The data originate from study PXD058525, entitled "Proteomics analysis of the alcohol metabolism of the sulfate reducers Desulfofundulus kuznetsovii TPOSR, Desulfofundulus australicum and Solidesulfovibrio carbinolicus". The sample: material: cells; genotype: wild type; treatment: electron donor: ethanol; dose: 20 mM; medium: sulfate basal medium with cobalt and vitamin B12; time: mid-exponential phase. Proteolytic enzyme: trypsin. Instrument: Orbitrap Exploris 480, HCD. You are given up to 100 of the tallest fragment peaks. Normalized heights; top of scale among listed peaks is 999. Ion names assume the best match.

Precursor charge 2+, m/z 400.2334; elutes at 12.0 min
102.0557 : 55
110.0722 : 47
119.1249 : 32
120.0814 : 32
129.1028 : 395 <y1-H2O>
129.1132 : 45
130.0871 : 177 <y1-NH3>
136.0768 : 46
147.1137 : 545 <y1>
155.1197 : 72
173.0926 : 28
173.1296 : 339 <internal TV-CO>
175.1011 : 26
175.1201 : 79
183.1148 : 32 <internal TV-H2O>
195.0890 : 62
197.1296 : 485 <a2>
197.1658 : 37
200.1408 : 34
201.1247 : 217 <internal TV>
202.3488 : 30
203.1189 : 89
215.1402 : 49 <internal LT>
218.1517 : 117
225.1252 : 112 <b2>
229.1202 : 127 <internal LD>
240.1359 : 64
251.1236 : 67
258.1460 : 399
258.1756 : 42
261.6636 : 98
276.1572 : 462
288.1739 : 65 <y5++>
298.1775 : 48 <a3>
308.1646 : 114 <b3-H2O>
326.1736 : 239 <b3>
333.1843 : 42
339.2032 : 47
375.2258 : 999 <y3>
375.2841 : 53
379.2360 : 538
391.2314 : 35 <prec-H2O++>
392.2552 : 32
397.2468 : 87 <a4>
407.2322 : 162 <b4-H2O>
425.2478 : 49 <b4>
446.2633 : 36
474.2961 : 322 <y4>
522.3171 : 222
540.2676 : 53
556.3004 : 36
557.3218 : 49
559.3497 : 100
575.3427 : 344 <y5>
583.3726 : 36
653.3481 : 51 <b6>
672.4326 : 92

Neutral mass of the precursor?
Using (m/z − 1.00728) × 2, the mass is 798.452 Da.

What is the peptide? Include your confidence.
[Gln->pyro-Glu]-QLTVLDK
Reliability: 90%

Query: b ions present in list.
b2, b3, b4 and b6.

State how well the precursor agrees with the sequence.
The computed m/z is 400.2316; the error is therefore +4.4 ppm.

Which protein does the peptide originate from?
D-3-phosphoglycerate dehydrogenase (SAMN02745219_03336, A0A1M6M5J0, Desulfofundulus thermosubterraneus), residues 122 to 128.